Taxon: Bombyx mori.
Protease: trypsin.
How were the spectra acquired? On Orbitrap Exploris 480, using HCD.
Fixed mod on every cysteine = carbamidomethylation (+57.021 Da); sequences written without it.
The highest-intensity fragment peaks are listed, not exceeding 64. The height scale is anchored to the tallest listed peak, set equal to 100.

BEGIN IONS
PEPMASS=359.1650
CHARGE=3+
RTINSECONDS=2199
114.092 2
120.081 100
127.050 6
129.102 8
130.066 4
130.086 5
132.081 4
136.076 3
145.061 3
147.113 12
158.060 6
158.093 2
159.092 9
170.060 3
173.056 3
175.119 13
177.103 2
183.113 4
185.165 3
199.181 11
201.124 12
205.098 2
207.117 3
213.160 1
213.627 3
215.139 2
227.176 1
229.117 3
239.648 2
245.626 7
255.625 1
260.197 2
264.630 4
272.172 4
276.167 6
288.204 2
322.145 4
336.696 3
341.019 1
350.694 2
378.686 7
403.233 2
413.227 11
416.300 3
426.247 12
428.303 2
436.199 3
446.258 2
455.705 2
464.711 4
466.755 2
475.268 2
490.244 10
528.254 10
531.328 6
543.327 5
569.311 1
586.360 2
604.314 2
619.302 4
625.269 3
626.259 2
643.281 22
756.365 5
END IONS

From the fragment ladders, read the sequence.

A precursor at m/z 359.1650 with charge 3+ means a neutral mass of 1074.473 Da.

y series, read from the C-terminus, starting from water plus a proton (19.018):
y1 175.119: +156.101 = R
y2 276.167: +101.048 = T
y3 413.227: +137.060 = H
y4 528.254: +115.027 = D
y5 643.281: +115.027 = D
y6 756.365: +113.084 = L/I
What remains between the final y ion and the whole peptide (MH+)? 319.12 = an unassigned stretch

Combined: [gap 319.12]LDDHTR. These steps give only the mass of each gap. Mass does not tell L from I, so L stands for either.

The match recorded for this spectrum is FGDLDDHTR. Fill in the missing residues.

FGD weighs 319.117, for the gap of 319.12.
Its calculated mass is 1074.473 Da, and the precursor gives 1074.473.

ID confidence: almost certain, 99%
Annotated peaks: 175.119 [y1], 276.167 [y2], 413.227 [y3], 207.117 [y3²⁺], 528.254 [y4], 264.630 [y4²⁺], 643.281 [y5], 322.145 [y5²⁺], 756.365 [y6], 378.686 [y6²⁺], 436.199 [y7²⁺], 464.711 [y8²⁺], 205.098 [b2], 158.093 [y1-NH3], 255.625 [y4-H2O²⁺], 625.269 [y5-H2O], 626.259 [y5-NH3], 455.705 [y8-H2O²⁺], 177.103 [a2], 145.061 [internal GD-CO], 173.056 [internal GD], 201.124 [internal DL-CO], 229.117 [internal DL], 120.081 [immonium F]